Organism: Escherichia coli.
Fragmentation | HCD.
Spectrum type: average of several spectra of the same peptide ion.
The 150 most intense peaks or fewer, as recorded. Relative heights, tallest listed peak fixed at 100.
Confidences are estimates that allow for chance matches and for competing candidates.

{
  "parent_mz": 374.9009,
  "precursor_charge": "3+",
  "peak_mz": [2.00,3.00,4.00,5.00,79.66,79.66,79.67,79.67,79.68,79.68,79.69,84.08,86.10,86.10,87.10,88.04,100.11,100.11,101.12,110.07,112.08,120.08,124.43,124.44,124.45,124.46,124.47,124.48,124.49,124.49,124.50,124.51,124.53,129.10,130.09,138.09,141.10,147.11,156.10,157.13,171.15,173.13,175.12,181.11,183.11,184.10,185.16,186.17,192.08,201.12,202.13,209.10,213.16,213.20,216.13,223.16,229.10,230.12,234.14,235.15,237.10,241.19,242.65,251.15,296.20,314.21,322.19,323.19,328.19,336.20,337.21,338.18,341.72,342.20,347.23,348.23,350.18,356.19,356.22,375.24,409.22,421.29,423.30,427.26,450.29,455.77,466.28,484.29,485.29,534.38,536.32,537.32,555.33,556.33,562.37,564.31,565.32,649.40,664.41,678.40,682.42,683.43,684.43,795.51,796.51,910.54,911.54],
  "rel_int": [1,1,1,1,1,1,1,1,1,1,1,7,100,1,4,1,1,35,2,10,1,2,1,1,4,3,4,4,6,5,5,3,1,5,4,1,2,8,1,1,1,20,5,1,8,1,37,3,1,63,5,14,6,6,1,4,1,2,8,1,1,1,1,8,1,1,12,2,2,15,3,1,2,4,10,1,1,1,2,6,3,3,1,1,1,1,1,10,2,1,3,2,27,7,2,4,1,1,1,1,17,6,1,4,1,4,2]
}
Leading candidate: VLDLI(+14.02)AHISK
Match confidence: very high, 99%
Modified residues: methylation on I5 | Chemical formula: C52H91N13O14 | Calculated monoisotopic mass: 1121.6808 Da | Matched intensity: 79% | Cleavages seen: 8 of 9 | Species: Escherichia coli
Peaks accounted for: 147.11 is y_1+; 234.14 is y_2+; 347.23 is y_3+; 484.29 is y_4+; 242.65 is y_4++; 555.33 is y_5+; 682.42 is y_6+; 341.72 is y_6++; 795.51 is y_7+; 910.54 is y_8+; 455.77 is y_8++; 213.16 is b_2+; 328.19 is b_3+; 129.10 is y_1-H2O+; 130.09 is y_1-NH3+; 216.13 is y_2-H2O+; 466.28 is y_4-H2O+; 664.41 is y_6-H2O+; 185.16 is a_2+; 173.13 is int IS-CO; 181.11 is int AH-CO; 183.11 is int IS-H2O; 201.12 is int IS; 209.10 is int AH; 213.20 is int LI(+14.02)-CO; 223.16 is int HI-CO; 241.19 is int LI(+14.02); 251.15 is int HI; 322.19 is int AHI; 336.20 is int I(+14.02)AH; 338.18 is int HIS; 342.20 is int LDL; 356.22 is int DLI(+14.02); 409.22 is int AHIS; 427.26 is int DLI(+14.02)A; 84.08 is K-NH3 immonium; 86.10 is L/I immonium; 88.04 is D immonium; 110.07 is H immonium; 87.10 is L/I immonium isotope; 186.17 is a_2+ isotope; 202.13 is int IS isotope; 235.15 is y_2+ isotope; 323.19 is int AHI isotope; 337.21 is int I(+14.02)AH isotope; 348.23 is y_3+ isotope; 485.29 is y_4+ isotope; 556.33 is y_5+ isotope; 683.43 is y_6+ isotope; 684.43 is y_6+ 2nd isotope; 796.51 is y_7+ isotope; 911.54 is y_8+ isotope